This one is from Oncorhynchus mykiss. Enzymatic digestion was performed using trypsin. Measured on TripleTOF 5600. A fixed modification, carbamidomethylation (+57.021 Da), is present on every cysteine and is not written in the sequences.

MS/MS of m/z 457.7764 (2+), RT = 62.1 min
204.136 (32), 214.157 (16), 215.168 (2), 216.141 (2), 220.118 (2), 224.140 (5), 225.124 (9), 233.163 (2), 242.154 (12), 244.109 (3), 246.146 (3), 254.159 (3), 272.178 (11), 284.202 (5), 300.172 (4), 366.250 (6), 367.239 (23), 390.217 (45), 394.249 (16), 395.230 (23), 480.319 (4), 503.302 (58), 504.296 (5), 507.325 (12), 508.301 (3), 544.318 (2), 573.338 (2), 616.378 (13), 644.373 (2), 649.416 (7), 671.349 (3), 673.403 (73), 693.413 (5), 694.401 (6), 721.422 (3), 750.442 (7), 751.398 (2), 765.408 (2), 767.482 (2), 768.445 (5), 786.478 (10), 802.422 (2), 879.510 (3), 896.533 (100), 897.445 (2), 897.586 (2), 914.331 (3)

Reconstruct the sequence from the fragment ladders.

The neutral mass of the precursor (m/z 457.7764, 2+) is 913.538 Da.

y ions: C-terminus first, starting mass water plus a proton (19.018):
y2 204.136: +185.118 = a mass that would fit G + K
y3 390.217: +186.081 = W
y4 503.302: +113.085 = L/I
y5 616.378: +113.076 = L/I
y6 673.403: +57.025 = G
y7 786.478: +113.075 = L/I
Between the last y ion and the whole peptide (MH+): 128.07 = Q

Reading from the N-terminal end, the b series starts at a proton (1.007):
b2 242.154: +241.147 = a mass that would fit L/I + Q
b(n) 768.445: +526.291 = an unassigned stretch
Spacing between the final b ion and MH+ minus water: 128.09 = K

From b 768.445, y 204.136 and the neutral mass: 57.03 = G

The peptide in the match is QLGLLWGK, at 913.539 Da by calculation. The steps do not tell L from I, so the letters chosen there are not shown by the ladders.

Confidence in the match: confident, 99%
Matched peaks:
m/z 204.136: y2 +GK
m/z 390.217: y3 +W
m/z 503.302: y4 +L
m/z 616.378: y5 +L
m/z 673.403: y6 +G
m/z 786.478: y7 +L
m/z 242.154: b2 +QL
m/z 768.445: b7
m/z 224.140: b2-H2O
m/z 225.124: b2-NH3
m/z 394.249: b4-H2O
m/z 395.230: b4-NH3
m/z 507.325: b5-H2O
m/z 693.413: b6-H2O
m/z 694.401: b6-NH3
m/z 750.442: b7-H2O
m/z 214.157: a2
m/z 244.109: internal-WG
m/z 272.178: internal-LW-CO
m/z 300.172: internal-LW